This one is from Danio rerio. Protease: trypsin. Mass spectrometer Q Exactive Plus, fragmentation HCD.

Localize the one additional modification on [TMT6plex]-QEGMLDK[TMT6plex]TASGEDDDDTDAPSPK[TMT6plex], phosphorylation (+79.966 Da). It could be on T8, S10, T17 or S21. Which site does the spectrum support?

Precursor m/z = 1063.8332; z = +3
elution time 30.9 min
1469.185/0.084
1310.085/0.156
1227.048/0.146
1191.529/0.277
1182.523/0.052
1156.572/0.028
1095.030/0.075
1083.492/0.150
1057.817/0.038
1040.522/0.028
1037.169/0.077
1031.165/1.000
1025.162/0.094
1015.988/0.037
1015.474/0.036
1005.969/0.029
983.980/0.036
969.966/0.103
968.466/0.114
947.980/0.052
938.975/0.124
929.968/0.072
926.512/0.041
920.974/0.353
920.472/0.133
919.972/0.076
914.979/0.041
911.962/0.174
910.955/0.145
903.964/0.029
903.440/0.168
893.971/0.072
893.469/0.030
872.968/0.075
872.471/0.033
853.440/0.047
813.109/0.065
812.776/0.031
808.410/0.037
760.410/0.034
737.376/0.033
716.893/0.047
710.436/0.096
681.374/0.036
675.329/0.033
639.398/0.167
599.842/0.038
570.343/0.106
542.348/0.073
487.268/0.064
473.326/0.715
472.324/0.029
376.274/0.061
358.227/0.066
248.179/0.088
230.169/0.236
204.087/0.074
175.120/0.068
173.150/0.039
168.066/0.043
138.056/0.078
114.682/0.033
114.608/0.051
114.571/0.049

Agreement with y5 at 808.410, b18^2+ at 1191.529 and b19^2+ at 1227.048 is found for S21 but not for T17. Fits S21, not S10: b16^2+ at 1083.492, b18^2+ at 1191.529 and b19^2+ at 1227.048. The signal assigned to b16^2+ at 1083.492, b18^2+ at 1191.529 and b19^2+ at 1227.048 is compatible with S21 and not with T8. It is on S21, making the peptide [TMT6plex]-QEGMLDK[TMT6plex]TASGEDDDDTDAPS[Phospho]PK[TMT6plex].

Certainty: very high, 99%
Fragment ions: {"1031.165": "parent-H3PO4^3+", "473.326": "y2", "1191.529": "b18^2+", "230.169": "whole tag", "903.440": "b6", "639.398": "y4-H3PO4", "1310.085": "b21-H3PO4^2+", "1083.492": "b16^2+", "1227.048": "b19^2+", "910.955": "b13^2+", "968.466": "b14^2+", "710.436": "y5-H3PO4", "1095.030": "y17-H3PO4^2+", "542.348": "y3-H3PO4", "358.227": "b1", "487.268": "b2", "376.274": "y1", "1182.523": "b18-H2O^2+", "853.440": "b12^2+", "716.893": "b9^2+", "926.512": "y7-H3PO4", "1057.817": "parent-H2O^3+", "808.410": "y5", "681.374": "b8^2+", "760.410": "b10^2+", "675.329": "b4", "737.376": "y4", "1156.572": "y9-H3PO4"}